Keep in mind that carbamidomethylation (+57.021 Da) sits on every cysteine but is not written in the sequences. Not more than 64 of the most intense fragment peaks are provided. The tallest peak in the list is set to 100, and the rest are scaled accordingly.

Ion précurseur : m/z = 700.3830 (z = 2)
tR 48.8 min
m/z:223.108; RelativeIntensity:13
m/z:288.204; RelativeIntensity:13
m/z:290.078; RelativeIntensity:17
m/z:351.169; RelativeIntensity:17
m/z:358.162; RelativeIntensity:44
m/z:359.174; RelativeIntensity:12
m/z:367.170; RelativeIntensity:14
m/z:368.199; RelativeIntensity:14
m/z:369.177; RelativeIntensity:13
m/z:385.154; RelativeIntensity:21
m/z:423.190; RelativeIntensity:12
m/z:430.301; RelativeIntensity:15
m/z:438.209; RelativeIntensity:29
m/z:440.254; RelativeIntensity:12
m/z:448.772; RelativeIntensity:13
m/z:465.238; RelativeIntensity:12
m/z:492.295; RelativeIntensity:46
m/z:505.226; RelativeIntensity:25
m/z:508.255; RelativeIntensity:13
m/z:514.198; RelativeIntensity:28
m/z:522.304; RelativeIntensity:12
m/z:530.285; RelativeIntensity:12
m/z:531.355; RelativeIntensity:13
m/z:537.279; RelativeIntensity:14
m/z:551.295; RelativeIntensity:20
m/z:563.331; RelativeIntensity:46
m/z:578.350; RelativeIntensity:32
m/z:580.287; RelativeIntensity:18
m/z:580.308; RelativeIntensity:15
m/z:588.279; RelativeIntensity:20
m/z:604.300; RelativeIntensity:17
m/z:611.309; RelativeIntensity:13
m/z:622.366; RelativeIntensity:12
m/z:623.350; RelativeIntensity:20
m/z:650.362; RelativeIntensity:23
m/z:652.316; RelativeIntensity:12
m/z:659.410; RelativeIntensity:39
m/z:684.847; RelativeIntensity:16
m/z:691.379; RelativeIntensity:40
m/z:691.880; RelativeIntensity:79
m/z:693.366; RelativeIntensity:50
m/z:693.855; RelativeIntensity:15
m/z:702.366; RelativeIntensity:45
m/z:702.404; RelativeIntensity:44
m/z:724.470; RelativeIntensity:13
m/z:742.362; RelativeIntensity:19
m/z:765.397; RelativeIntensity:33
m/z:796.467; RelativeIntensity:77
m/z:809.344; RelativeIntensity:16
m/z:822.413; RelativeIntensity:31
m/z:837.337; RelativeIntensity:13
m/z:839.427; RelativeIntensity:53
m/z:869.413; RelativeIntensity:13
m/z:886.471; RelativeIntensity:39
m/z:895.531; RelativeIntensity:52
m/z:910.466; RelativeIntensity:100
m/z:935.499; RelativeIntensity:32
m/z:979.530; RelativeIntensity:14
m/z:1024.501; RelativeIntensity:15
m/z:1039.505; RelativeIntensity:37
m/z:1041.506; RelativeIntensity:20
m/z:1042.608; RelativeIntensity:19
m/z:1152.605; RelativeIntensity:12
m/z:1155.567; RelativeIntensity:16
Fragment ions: y4 = 430.301 | y5 = 531.355 | y6 = 659.410 | y7 = 796.467 | y8 = 895.531 | y9 = 1042.608 | y10++ = 578.350 | b3 = 358.162 | b4 = 505.226 | b5 = 604.300 | b7 = 869.413 | b9 = 1041.506 | p-H2O++ = 691.379 | p-NH3++ = 691.880 | int(HQT) = 367.170 | int(HQTA) = 438.209
Peptide candidates:
#1 EDIFVHQTAIVK 99%
Chemical formula: C64H102N16O19 | Bonds covered: 8 of 11 | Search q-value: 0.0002 | Measured neutral mass: 1398.751 Da | Termini: one end was not made by the enzyme | Residues the ladder does not order: E1-D2, I10-K12

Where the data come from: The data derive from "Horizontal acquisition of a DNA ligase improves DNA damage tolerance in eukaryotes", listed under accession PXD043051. Organism of origin: Adineta vaga. Sample conditions: material: whole animal soluble protein extract. Protein digestion was performed with trypsin. Spectrometer: timsTOF Pro.